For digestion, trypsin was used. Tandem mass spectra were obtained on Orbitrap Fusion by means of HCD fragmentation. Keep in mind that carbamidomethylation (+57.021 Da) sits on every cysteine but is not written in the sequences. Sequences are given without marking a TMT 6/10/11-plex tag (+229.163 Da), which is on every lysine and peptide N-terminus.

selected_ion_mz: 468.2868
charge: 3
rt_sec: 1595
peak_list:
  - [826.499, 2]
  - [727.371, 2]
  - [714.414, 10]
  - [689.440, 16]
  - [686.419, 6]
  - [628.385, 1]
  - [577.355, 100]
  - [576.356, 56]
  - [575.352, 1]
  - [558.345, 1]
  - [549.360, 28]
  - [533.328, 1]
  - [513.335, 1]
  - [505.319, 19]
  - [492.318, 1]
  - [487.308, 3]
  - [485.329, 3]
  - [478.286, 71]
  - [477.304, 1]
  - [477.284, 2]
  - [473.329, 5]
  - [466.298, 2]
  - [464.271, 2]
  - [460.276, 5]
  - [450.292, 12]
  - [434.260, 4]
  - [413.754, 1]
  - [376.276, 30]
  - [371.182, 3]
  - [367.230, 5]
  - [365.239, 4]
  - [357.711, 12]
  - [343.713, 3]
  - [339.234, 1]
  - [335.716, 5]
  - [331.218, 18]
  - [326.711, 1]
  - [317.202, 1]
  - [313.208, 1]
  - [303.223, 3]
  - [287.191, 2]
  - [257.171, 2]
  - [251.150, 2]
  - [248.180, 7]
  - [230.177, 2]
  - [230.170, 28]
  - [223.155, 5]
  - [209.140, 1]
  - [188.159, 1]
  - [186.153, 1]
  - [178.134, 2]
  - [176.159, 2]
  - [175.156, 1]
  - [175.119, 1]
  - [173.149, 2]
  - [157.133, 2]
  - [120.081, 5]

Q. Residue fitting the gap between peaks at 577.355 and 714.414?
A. gap=137.059; residue=histidine (H); residue mass=137.059

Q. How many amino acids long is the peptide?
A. Its length is 8 residues.

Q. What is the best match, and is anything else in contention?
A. TFVHIAEK
Match confidence: very high, 99%

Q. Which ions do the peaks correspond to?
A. 376.276 -> y1; 505.319 -> y2; 576.356 -> y3; 689.440 -> y4; 826.499 -> y5; 413.754 -> y5++; 331.218 -> b1; 478.286 -> b2; 577.355 -> b3; 714.414 -> b4; 357.711 -> b4++; 487.308 -> y2-H2O; 558.345 -> y3-H2O; 460.276 -> b2-H2O; 303.223 -> a1; 450.292 -> a2; 549.360 -> a3; 686.419 -> a4; 223.155 -> int. HI-CO; 251.150 -> int. HI; 120.081 -> Imm-F; 230.170 -> whole tag

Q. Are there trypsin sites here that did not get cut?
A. There are none.

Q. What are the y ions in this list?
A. y1, y2, y3, y4 and y5.

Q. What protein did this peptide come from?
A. non-specific serine/threonine protein kinase (Ttbk1, A0A8I5ZQS3), residues 1014 to 1021 (not unique: other genes encoding it, 1).